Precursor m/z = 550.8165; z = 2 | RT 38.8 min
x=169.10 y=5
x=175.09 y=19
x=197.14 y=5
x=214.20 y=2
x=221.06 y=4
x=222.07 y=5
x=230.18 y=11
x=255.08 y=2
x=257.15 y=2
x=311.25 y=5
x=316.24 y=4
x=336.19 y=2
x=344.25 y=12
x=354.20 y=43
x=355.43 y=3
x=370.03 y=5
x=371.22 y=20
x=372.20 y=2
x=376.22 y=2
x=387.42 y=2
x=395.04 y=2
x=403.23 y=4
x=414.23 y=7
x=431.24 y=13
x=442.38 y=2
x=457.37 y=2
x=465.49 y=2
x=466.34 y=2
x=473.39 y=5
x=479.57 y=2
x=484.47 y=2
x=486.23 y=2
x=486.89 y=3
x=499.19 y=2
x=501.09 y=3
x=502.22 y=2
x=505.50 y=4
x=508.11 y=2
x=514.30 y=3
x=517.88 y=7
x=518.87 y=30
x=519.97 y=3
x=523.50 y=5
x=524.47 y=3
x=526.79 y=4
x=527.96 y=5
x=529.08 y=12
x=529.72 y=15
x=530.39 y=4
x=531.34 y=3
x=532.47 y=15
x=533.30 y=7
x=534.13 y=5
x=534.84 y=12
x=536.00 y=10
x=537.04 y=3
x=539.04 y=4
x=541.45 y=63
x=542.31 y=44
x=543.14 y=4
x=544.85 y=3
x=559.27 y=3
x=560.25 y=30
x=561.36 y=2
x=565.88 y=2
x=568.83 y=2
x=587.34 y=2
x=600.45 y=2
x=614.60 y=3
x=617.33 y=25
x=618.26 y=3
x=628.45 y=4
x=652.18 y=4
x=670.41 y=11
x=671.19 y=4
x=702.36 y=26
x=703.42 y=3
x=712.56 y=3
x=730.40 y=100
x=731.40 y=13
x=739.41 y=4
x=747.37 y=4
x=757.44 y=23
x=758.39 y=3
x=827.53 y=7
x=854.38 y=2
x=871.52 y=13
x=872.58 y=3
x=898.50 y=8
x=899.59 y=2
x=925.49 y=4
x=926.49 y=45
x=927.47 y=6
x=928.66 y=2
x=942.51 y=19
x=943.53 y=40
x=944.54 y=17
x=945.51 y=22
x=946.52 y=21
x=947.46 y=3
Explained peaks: [(175.09, "y1 +R"), (371.22, "y3 +PV"), (541.45, "y5 +GI"), (670.41, "y6 +E"), (757.44, "y7 +S"), (344.25, "b1 +[+229.1629]-N"), (431.24, "b2 +S"), (560.25, "b3 +E"), (617.33, "b4 +G"), (730.40, "b5 +I"), (827.53, "b6 +P"), (926.49, "b7 +V"), (257.15, "y2-NH3"), (354.20, "y3-NH3"), (739.41, "y7-H2O"), (414.23, "b2-NH3"), (316.24, "a1"), (403.23, "a2"), (702.36, "a5"), (372.20, "y3 isotope"), (561.36, "b3 isotope"), (618.26, "b4 isotope"), (731.40, "b5 isotope"), (758.39, "y7 isotope"), (927.47, "b7 isotope")]
Peptide call: [+229.1629]-NSEGIPVR [high]
Calculated mass: 1099.6189 Da | Explained intensity: 50% | Backbone bonds with an ion: 7 of 7 | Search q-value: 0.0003 | Taxon: Mus musculus | Measured neutral mass: 1099.618 Da

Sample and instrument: The sample analysed here came from Mus musculus. Digestion was done with trypsin. Mass spectrometer: Orbitrap Fusion Lumos. Fragmentation method: CID. Fragments were measured at unit resolution, so match them within 0.5 m/z.